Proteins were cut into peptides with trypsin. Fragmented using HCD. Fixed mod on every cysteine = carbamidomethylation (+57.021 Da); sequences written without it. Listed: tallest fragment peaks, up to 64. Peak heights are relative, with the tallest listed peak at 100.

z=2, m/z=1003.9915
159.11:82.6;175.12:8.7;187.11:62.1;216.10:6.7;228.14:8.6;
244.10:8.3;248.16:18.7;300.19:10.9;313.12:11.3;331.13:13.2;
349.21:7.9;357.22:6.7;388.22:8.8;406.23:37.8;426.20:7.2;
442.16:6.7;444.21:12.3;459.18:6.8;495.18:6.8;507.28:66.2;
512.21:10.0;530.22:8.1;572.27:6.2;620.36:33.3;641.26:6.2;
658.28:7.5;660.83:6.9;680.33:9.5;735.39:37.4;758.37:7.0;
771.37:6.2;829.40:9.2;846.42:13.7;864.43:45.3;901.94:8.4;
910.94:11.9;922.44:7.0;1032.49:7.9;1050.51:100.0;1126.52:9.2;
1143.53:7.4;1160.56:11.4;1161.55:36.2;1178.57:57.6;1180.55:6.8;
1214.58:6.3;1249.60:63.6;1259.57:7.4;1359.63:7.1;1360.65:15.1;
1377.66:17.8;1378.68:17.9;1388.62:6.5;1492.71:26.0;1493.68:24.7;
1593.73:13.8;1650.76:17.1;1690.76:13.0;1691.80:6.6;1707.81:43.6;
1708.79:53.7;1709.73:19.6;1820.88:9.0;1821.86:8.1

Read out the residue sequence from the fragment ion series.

For precursor m/z 1003.9915 and charge 2+: neutral mass 2005.968 Da.

Here is the y series, read from the C-terminus and starting from water plus a proton (19.018):
y2 248.16: +229.14 = a gap (could be K + T, in either order)
y3 349.21: +101.05 = T
y4 406.23: +57.02 = G
y5 507.28: +101.05 = T
y6 620.36: +113.08 = L/I
y7 735.39: +115.03 = D
y8 864.43: +129.04 = E
y9 1050.51: +186.08 = W
y10 1178.57: +128.06 = Q
y11 1249.60: +71.03 = A
y12 1377.66: +128.06 = Q
y14 1593.73: +216.07 = a gap (could be D + T, or E + S, in either order)
y15 1650.76: +57.03 = G
y17 1820.88: +170.12 = a gap (could be A + V, or G + L/I, in either order)
The whole peptide (MH+) lies 186.10 above the last y ion, matching a gap (could be W, or S + V, in either order)

In the b series, reading runs from the N-terminus and begins at a proton (1.007):
b2 187.11: +186.10 = a gap (could be S + V, in either order)
b3 300.19: +113.08 = L/I
b4 357.22: +57.03 = G
b? 758.37: +401.15 = an open gap
b? 829.40: +71.03 = A
b? 1143.53: +314.13 = a gap (could be Q + W, in either order)

Sequence with mass gaps: <186.10>LGG<216.07>QAQWEDLTGT<229.14>. Any L could be I.

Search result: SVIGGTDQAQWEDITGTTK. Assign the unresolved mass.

186.10 = SV (calculated 186.100)
216.07 = TD (calculated 216.075)
229.14 = TK (calculated 229.143)
Whole peptide: calculated 2005.959 Da, measured 2005.968.

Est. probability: 0.99
Fragment ions: 159.11: a2; 187.11: b2; 216.10: int(GGT); 228.14: int(IGG); 248.16: y2; 300.19: b3; 331.13: int(GGTD); 349.21: y3; 357.22: b4; 388.22: y4-18; 406.23: y4; 507.28: y5; 620.36: y6; 680.33: y12-18(2+); 735.39: y7; 758.37: b8; 829.40: b9; 846.42: y8-18; 864.43: y8; 901.94: y17-18(2+); 910.94: y17(2+); 1032.49: y9-18; 1050.51: y9; 1126.52: b11-17; 1143.53: b11; 1160.56: y10-18; 1161.55: y10-17; 1178.57: y10; 1249.60: y11; 1360.65: y12-17; 1377.66: y12; 1492.71: y13; 1593.73: y14; 1650.76: y15; 1690.76: y16-17; 1707.81: y16; 1820.88: y17